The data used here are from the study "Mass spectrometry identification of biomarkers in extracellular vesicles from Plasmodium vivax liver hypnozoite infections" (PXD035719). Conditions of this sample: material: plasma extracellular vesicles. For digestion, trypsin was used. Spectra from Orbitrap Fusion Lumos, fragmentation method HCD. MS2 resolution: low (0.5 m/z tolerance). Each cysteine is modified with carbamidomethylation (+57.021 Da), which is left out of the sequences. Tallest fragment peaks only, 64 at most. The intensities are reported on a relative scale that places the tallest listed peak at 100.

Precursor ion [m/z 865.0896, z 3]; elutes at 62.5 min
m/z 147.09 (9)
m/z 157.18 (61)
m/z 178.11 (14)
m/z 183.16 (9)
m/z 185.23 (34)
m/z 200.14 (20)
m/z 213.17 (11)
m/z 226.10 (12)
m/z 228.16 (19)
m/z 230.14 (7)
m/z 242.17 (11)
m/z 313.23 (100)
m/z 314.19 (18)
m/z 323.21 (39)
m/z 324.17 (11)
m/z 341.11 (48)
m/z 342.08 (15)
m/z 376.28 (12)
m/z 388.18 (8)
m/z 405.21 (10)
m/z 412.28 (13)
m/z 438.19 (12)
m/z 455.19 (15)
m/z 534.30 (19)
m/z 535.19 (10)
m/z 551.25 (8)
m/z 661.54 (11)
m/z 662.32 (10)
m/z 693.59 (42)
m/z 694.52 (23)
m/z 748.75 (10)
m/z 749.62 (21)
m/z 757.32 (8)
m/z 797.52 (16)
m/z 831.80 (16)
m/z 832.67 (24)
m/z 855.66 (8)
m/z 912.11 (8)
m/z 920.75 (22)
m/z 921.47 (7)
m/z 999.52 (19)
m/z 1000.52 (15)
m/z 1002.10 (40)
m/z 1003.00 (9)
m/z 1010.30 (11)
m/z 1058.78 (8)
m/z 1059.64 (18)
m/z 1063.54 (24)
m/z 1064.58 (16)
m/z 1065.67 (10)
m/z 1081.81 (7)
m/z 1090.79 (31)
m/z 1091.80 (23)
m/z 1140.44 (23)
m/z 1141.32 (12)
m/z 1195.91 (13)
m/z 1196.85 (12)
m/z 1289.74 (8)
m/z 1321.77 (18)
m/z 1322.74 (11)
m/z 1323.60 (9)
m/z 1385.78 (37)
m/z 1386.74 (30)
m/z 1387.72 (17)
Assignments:
| m/z | ion |
|---|---|
| 147.09 | y1+ +K |
| 376.28 | y3+ +TQ |
| 534.30 | y5+ +SA |
| 1063.54 | y10+ |
| 1385.78 | y13+ +PPK |
| 693.59 | y13++ |
| 1010.30 | y18++ |
| 185.23 | b2+ +AI |
| 313.23 | b3+ +Q |
| 412.28 | b4+ +V |
| 157.18 | a2+ |
| 1064.58 | y10+ isotope |
| 1386.74 | y13+ isotope |
Peptide candidates:
1. AIQVYYNP(+15.99)DQPPKPGM(+15.99)IDSATQK	tentative
2. AIQVYYNP(+15.99)DQPPKP(+15.99)GMIDSATQK	doubtful
Too few site-determining ions to place the modification firmly.